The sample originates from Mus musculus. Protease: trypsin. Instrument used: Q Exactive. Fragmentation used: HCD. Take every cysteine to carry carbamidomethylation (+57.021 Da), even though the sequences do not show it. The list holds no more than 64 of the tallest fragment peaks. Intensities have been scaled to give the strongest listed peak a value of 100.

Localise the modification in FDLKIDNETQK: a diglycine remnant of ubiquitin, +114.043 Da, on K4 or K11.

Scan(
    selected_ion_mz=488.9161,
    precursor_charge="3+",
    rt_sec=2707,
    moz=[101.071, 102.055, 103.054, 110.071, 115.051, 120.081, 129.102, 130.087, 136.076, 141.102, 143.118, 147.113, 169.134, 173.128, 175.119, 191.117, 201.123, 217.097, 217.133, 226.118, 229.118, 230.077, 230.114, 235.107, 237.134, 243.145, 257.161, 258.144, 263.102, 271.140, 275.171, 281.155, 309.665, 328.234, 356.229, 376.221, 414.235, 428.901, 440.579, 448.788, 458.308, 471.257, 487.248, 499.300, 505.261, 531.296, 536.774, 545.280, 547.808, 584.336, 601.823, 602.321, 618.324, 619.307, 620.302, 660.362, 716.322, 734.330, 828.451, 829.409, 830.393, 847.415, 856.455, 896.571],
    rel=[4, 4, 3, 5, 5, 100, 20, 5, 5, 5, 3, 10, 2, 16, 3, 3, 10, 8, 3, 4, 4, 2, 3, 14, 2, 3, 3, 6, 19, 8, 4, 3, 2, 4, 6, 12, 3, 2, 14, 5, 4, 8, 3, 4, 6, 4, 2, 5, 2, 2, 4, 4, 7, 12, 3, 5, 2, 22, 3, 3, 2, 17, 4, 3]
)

Site = K4; peptide = FDLK[GG]IDNETQK. Ion evidence (y3+ at 376.221, y6+ at 734.330 and y7+ at 847.415) fits K4, not K11.

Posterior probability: 0.99
Marked peaks:
120.081  imm. F
734.330  y6+
129.102  y1-H2O+
263.102  b2+
847.415  y7+
235.107  a2+
619.307  y5+
376.221  y3+
201.123  DL-CO internal
147.113  y1+
471.257  DLK[GG] internal
618.324  b4+
505.261  y4+
356.229  LK[GG] internal
258.144  y2-NH3+
545.280  y8++
130.087  y1-NH3+
275.171  y2+
602.321  y9++ 13C
102.055  imm. E
328.234  LK[GG]-CO internal
101.071  imm. Q
229.118  DL internal
601.823  y9++
257.161  y2-H2O+
829.409  b6-NH3+
230.114  TQ internal
487.248  y4-H2O+
584.336  DLK[GG]I internal
830.393  y7-NH3+
230.077  DN internal
716.322  y6-H2O+
309.665  b4++